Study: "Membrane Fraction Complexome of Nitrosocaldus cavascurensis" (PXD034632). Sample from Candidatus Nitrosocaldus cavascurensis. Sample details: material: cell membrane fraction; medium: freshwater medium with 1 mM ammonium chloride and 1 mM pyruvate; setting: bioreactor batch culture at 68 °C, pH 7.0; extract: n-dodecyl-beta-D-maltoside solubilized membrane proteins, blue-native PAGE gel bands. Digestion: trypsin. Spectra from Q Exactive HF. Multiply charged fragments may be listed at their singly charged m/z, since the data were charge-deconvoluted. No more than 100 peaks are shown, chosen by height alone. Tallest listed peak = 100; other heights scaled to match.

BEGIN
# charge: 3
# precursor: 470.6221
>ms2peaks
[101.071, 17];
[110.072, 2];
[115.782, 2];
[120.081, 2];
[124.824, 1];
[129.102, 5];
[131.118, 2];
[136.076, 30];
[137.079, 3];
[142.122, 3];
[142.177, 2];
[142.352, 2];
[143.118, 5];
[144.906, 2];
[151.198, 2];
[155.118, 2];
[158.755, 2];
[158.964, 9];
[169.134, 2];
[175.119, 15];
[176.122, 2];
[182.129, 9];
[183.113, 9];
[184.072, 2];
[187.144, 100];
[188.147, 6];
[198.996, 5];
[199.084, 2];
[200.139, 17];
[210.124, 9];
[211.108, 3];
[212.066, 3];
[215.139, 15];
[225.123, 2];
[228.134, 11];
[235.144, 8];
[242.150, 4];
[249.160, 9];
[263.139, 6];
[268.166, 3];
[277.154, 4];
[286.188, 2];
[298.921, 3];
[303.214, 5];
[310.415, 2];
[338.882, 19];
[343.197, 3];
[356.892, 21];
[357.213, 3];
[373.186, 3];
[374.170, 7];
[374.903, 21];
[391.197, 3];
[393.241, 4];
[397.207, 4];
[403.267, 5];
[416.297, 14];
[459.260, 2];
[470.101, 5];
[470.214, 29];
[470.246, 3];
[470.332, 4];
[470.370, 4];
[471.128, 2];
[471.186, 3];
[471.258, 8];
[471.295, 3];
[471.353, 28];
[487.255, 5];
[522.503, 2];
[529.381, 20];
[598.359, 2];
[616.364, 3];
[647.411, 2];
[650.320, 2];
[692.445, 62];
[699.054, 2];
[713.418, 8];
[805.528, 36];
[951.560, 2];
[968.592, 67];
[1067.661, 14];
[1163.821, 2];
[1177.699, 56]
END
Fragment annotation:
101.07,imm(Q)
136.08,imm(Y)
137.08,imm(Y) isotope
175.12,y1
176.12,y1 isotope
187.14,a2
188.15,a2 isotope
200.14,y3-NH3++
215.14,b2
228.13,int QV
235.14,int VY-CO
242.15,int LQ
249.16,int YL-CO
263.14,int VY
277.15,int YL
286.19,y2-NH3
303.21,y2
343.20,b3
391.20,int QVY
403.27,y6++
416.30,y3
529.38,y4
598.36,y9++
692.45,y5
805.53,y6
951.56,y7-NH3
968.59,y7
1067.66,y8
Best match: TLQVYLYLLKR (0.99)
Modified residues: none; Elemental formula: C68H112N16O16; Calculated monoisotopic mass: 1408.8442 Da; Error: +0.2 ppm; Source protein: Regulatory protein, ArsR (NCAV_0538, A0A2K5AQ01); Position in protein: 14-24; Protein's organism: Candidatus Nitrosocaldus; Residues the ladder does not order: T1-L2